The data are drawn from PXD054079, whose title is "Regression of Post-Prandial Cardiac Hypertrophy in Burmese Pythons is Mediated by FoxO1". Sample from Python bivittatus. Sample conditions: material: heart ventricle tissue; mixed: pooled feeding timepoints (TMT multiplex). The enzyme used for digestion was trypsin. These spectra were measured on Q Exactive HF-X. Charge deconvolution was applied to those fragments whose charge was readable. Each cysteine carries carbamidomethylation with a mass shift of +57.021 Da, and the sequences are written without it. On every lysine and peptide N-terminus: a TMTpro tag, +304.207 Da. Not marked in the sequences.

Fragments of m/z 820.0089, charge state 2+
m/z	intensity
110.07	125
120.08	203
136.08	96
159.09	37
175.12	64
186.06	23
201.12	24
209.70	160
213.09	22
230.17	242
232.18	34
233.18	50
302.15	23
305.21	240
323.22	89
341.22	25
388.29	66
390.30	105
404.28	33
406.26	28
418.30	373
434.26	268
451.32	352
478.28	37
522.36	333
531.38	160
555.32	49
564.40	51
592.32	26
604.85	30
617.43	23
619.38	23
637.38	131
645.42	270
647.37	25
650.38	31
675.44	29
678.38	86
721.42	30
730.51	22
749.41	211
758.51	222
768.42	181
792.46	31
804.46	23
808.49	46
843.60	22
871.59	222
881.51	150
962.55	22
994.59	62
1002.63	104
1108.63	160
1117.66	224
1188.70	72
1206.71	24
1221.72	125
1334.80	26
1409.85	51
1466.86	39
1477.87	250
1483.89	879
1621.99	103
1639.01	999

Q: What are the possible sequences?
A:
1. LLNLLMDAK	0.99

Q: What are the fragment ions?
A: 305.21 [tag ion] | 341.22 [int(LNL)] | 390.30 [a1] | 418.30 [b1] | 451.32 [y1] | 522.36 [y2] | 531.38 [b2] | 617.43 [a3] | 619.38 [y3-H2O] | 637.38 [y3] | 645.42 [b3] | 730.51 [a4] | 758.51 [b4] | 768.42 [y4] | 843.60 [a5] | 871.59 [b5] | 881.51 [y5] | 994.59 [y6] | 1002.63 [b6] | 1108.63 [y7] | 1117.66 [b7] | 1188.70 [b8] | 1221.72 [y8] | 1639.01 [precursor]

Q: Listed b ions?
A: b1, b2, b3, b4, b5, b6, b7 and b8.

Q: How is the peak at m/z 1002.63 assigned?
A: What appears at m/z 1002.63 is b6, namely the first 6 residues (LLNLLM), charge 1+.